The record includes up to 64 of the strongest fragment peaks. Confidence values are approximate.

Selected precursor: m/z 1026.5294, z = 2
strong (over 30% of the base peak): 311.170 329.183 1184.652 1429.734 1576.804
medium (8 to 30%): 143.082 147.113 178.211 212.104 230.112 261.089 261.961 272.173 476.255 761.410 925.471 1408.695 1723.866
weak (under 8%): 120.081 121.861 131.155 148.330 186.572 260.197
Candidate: (carb)-VSVFFGGMPVQKDEEVLK (0.40)
Assignments:
- y10, 1184.65
- b3-H2O, 311.17
- y13, 1429.73
- y14, 1576.80
- b3, 329.18
- b4, 476.26
- y15, 1723.87
- b2, 230.11
- b2-H2O, 212.10
- b1, 143.08
- y1, 147.11
- y2, 260.20
- imm F, 120.08

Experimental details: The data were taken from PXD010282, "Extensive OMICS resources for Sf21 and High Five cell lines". Species in the dataset: Spodoptera frugiperda and Trichoplusia ni. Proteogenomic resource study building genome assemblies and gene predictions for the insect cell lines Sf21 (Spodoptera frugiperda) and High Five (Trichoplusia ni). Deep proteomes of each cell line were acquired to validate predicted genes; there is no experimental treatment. Sample conditions: strain: High Five; material: cells; extract: tryptic peptides, high pH reversed-phase prefractionated; method: MaxQuant Andromeda peak list, HCD FTMS. The protease used was trypsin. Peaks come from MaxQuant's processed lists, in which most multiply charged fragments are given as 1+.